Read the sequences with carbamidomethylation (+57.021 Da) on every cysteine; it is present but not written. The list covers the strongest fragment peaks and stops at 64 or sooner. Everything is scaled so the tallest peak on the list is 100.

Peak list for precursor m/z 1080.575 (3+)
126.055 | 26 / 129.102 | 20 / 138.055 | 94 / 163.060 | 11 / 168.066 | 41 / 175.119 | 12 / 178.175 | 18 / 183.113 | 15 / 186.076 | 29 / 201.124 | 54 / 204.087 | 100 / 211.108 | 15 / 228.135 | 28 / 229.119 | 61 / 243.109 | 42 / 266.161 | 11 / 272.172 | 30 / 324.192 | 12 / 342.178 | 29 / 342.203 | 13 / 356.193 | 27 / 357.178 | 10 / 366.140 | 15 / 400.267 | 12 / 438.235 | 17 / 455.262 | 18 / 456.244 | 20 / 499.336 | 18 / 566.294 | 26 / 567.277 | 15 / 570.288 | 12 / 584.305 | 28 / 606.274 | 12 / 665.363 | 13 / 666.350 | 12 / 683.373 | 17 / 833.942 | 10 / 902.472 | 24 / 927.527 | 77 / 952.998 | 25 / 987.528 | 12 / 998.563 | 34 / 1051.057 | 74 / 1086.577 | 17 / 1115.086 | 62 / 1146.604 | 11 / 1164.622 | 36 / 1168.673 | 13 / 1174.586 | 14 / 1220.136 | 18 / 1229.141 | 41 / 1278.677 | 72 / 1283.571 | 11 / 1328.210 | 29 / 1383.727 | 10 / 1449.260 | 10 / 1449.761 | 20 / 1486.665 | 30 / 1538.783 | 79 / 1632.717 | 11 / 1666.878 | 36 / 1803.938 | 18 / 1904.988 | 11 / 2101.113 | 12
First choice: no confident match
Precursor neutral mass: 3238.703 Da

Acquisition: Digestion enzyme: trypsin. Acquisition details: instrument Orbitrap Fusion Lumos, fragmentation HCD.